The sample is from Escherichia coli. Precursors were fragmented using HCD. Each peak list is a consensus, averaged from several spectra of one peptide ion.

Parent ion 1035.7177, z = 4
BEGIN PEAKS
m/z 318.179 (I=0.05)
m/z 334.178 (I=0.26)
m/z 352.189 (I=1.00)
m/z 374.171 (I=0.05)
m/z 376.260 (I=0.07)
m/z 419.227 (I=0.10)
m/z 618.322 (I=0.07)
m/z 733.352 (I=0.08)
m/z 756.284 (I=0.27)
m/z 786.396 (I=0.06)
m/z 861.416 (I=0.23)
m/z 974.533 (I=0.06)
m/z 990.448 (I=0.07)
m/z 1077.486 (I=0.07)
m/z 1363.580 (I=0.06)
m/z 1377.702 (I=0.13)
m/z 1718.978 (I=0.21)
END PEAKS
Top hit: LGFKGETQINSDLTGYGQWEYNFQGNN(+0.98)SEGADAQTGNK
Certainty: less likely
Competing matches: LGFKGETQINSDLTGYGQWEYNFQGN(+0.98)NSEGADAQTGNK (less likely); LGFKGETQINSDLTGYGQWEYN(+0.98)FQGNNSEGADAQTGNK (less likely); LGFKGETQIN(+0.98)SDLTGYGQWEYNFQGNNSEGADAQTGNK (less likely)
Localization is not certain.
Fragment annotation, taking the likeliest candidate: 419.227 -> y4, 618.322 -> y6, 733.352 -> y7, 990.448 -> y10, 1077.486 -> y11, 1363.580 -> y14, 318.179 -> b3, 974.533 -> b9